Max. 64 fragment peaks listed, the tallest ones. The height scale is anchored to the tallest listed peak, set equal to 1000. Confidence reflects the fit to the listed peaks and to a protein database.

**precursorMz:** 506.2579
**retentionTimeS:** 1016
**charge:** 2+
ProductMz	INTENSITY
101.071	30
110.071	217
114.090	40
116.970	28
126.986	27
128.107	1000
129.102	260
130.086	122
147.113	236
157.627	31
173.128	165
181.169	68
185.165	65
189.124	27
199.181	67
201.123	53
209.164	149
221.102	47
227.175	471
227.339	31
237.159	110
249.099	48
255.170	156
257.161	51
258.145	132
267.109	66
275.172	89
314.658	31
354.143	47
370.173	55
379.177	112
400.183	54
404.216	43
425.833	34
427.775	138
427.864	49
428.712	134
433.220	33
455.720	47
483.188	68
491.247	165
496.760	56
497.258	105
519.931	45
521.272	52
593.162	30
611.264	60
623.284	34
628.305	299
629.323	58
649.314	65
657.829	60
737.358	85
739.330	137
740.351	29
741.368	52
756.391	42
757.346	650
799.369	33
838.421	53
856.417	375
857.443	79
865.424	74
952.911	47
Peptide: [Acetyl]-LVEHSEQK
Probability correct: 99%
Theoretical neutral mass: 1010.5033 Da
Share of listed intensity explained: 69%
Bond coverage: 7 of 7
Protein match: Dysferlin (DYSF, O75923)
Order taken from the database: none
Fragment ions: y1 = 147.113, y2 = 275.172, y3 = 404.216, y4 = 491.247, y5 = 628.305, y5++ = 314.658, y6 = 757.346, y6++ = 379.177, y7 = 856.417, y7++ = 428.712, b2 = 255.170, b4 = 521.272, y1-H2O = 129.102, y1-NH3 = 130.086, y2-H2O = 257.161, y2-NH3 = 258.145, y6-H2O++ = 370.173, b2-H2O = 237.159, a1 = 128.107, a2 = 227.175, precursor-H2O++ = 497.258, int. EH-H2O = 249.099, int. EH = 267.109, int. EHS = 354.143, Imm-Q = 101.071, Imm-H = 110.071

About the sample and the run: Sample species: Homo sapiens. The peptides come from proteins digested with trypsin. Fragmentation technique: HCD.